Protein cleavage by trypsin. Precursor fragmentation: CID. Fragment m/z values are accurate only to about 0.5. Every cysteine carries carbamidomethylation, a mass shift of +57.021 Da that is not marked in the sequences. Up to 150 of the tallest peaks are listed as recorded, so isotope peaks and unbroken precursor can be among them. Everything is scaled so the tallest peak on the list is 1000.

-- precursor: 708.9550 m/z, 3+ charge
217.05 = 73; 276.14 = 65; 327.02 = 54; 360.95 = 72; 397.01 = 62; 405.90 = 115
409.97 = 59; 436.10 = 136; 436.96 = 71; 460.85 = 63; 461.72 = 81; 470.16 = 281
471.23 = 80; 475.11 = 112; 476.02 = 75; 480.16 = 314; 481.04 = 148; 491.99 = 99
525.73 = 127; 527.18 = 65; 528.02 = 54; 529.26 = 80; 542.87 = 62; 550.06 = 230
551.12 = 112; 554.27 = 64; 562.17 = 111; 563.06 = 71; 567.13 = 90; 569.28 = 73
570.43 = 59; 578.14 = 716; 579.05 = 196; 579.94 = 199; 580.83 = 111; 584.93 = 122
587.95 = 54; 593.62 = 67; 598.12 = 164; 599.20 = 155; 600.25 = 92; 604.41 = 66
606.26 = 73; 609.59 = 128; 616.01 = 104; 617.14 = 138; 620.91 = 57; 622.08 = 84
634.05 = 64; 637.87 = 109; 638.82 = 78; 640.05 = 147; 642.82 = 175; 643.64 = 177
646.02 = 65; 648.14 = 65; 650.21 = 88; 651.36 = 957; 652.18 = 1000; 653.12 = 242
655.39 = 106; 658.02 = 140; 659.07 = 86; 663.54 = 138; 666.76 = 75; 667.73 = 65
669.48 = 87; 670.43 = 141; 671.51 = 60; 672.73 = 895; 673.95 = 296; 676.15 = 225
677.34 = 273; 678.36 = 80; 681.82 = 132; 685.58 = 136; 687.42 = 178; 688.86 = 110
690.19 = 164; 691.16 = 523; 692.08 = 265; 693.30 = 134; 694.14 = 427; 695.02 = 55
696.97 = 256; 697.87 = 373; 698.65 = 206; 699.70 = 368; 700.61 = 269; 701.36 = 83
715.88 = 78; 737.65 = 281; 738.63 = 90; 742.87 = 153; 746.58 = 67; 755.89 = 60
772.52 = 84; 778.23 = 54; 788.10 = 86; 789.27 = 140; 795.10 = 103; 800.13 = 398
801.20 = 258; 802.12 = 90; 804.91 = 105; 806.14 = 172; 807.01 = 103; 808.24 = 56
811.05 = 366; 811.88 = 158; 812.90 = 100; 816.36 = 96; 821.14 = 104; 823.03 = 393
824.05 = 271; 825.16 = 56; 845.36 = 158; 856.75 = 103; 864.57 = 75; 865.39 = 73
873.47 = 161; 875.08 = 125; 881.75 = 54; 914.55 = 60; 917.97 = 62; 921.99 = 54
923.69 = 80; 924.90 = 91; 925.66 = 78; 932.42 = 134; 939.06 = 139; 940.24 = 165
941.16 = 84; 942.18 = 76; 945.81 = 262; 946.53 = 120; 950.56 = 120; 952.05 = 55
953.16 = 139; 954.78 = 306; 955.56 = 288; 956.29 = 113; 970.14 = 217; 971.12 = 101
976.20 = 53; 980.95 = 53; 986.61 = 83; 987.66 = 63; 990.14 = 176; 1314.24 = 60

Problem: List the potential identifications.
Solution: SEYNSLEFSEQCTNCEK
Confidence in the match: 99%

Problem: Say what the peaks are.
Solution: 652.18: y10++, 578.14: y9++, 694.14: b6, 823.03: b7, 811.05: y6, 954.78: y15++, 737.65: b12++, 550.06: y4, 676.15: b6-H2O, 970.14: b8, 806.14: b7-NH3, 873.47: y14++, 811.88: y6 iso1, 845.36: b14++, 939.06: y7, 436.10: y3, 551.12: y4 iso1, 807.01: b7-NH3 iso1, 971.12: b8 iso1, 816.36: y13++, 788.10: b13++, 529.26: b9++, 217.05: b2, 593.62: b10++, 634.05: y5-NH3, 1314.24: b11, 695.02: b6 iso1

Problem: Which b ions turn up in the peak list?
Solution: b2, b6, b7, b8, b9, b10, b11, b12, b13 and b14.

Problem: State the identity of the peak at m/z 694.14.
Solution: The peak at m/z 694.14 is the ion b6, which here means the first 6 residues (SEYNSL), charge 1+.